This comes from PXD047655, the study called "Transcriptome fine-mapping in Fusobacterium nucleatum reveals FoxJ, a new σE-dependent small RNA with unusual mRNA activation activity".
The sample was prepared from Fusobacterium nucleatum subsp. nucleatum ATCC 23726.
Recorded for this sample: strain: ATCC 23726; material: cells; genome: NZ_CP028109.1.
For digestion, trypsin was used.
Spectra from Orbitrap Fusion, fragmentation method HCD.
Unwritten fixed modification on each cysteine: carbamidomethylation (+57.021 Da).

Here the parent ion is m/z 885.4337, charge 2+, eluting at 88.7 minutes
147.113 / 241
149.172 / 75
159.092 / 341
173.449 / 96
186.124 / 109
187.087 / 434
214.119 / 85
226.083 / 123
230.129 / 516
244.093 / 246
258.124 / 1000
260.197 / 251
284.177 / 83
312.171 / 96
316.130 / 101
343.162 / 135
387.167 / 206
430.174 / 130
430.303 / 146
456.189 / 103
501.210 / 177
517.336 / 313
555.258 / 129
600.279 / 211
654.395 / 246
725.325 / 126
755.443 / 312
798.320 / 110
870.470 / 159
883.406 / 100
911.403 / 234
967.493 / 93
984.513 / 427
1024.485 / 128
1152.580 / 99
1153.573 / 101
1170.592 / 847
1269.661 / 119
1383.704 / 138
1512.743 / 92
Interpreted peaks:
147.113,y1 +K
260.197,y2 +L
430.303,y4 +GI
517.336,y5 +S
654.395,y6 +H
755.443,y7 +T
870.470,y8 +D
984.513,y9 +N
1170.592,y10 +W
1269.661,y11 +V
1383.704,y12 +N
1512.743,y13 +E
258.124,b2 +AW
387.167,b3 +E
501.210,b4 +N
600.279,b5 +V
967.493,y9-17
1152.580,y10-18
1153.573,y10-17
230.129,a2
186.124,internal NV-28
214.119,internal NV
226.083,internal EN-18
244.093,internal EN
316.130,internal WE
343.162,internal ENV
430.174,internal WEN
159.092,imm. W
Proposed peptide: AWENVWNDTHSGILK 99%
Mods: none
Chemical formula: C80H116N22O24
Theoretical neutral mass: 1768.8533 Da
Matched intensity: 80%
Bond coverage: 12 of 14
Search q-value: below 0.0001
Protein: AraC family transcriptional regulator (HMPREF0397_0286, D5RAQ1)
Location: 101-115
Precursor neutral mass: 1768.853 Da